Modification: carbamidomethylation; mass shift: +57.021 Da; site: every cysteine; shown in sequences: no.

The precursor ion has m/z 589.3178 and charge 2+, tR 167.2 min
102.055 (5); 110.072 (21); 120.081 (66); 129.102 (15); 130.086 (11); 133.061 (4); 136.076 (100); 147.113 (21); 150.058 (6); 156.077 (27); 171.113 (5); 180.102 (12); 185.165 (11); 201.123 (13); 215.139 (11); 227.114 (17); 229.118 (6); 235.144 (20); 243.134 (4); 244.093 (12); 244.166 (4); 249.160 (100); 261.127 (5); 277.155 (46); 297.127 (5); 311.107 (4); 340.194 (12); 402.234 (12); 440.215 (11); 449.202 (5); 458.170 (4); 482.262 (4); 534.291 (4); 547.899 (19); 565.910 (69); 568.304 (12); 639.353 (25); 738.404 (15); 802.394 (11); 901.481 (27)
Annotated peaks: 249.160: a2, 136.076: imm(Y), 277.155: b2, 901.481: y8, 156.077: y1, 639.353: y6, 110.072: imm(H), 227.114: y2, 738.404: y7, 201.123: int(DI-CO), 568.304: y5, 340.194: y3, 440.215: b3, 229.118: int(DI), 171.113: int(VA), 449.202: int(YVAD)
Ranked matches:
1) YIYVADILAH - almost certain, 99%
Molecular formula: C57H84N12O15
Precursor mass error: +2.7 ppm
Bond coverage: 7 of 9
Protein match: Serum paraoxonase/arylesterase 2 (PON2, Q15165)
Residues: 233-242
Observed mass: 1176.621 Da

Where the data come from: Species: Homo sapiens. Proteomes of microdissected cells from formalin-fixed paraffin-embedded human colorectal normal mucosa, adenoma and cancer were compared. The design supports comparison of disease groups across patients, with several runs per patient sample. Spectra were acquired by HCD fragmentation.